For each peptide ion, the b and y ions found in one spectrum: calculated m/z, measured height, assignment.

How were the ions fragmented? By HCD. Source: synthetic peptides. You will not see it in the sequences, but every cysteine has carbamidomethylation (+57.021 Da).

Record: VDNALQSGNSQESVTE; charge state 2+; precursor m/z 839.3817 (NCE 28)
	148.060   140 "y1"
	215.103   20 "b2"
	249.108   999 "y2"
	329.146   90 "b3"
	348.177   40 "y3"
	400.183   200 "b4"
	435.209   30 "y4"
	513.267   170 "b5"
	564.251   20 "y5"
	641.325   180 "b6"
	692.310   20 "y6"
	728.357   60 "b7"
	779.342   20 "y7"
	785.379   20 "b8"
	899.422   60 "b9"
	950.406   20 "y9"
	986.454   30 "b10"
	1037.438   50 "y10"
	1114.512   40 "b11"
	1165.497   30 "y11"
	1243.555   40 "b12"
	1278.581   10 "y12"
	1330.587   30 "b13"
	1429.655   20 "b14"

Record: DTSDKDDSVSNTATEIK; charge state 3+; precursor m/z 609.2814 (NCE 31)
	147.113   180 "y1"
	217.082   270 "b2"
	260.197   290 "y2"
	331.690   10 "y6++"
	389.148   10 "b7++"
	389.239   70 "y3"
	419.141   40 "b4"
	432.227   10 "y8++"
	432.665   60 "b8++"
	482.199   10 "b9++"
	490.287   370 "y4"
	525.715   70 "b10++"
	547.236   50 "b5"
	561.324   509 "y5"
	633.260   70 "b12++"
	662.263   70 "b6"
	662.372   480 "y6"
	704.352   40 "y13++"
	761.865   10 "y14++"
	776.415   430 "y7"
	777.290   170 "b7"
	805.381   200 "y15++"
	863.447   999 "y8"
	864.322   789 "b8"
	962.515   40 "y9"
	963.390   210 "b9"
	1050.422   50 "b10"
	1164.465   30 "b11"

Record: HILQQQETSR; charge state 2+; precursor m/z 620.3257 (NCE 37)
	175.119   80 "y1"
	251.150   430 "b2"
	262.151   30 "y2"
	363.199   80 "y3"
	364.234   50 "b3"
	492.293   10 "b4"
	620.300   130 "y5"
	748.358   120 "y6"
	876.417   230 "y7"
	989.501   999 "y8"
	1102.585   240 "y9"

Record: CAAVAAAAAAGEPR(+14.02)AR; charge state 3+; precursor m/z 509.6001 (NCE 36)
	175.119   120 "y1"
	232.075   470 "b2"
	246.156   20 "y2"
	257.166   230 "y4++"
	303.112   869 "b3"
	385.717   20 "y7++"
	402.181   30 "b4"
	421.236   70 "y8++"
	456.754   150 "y9++"
	492.273   290 "y10++"
	513.326   180 "y4"
	527.791   430 "y11++"
	563.310   999 "y12++"
	612.844   410 "y13++"
	648.363   649 "y14++"
	683.881   130 "y15++"
	699.390   80 "y6"
	770.427   100 "y7"
	841.464   90 "y8"
	912.501   80 "y9"
	983.538   60 "y10"
	1054.575   30 "y11"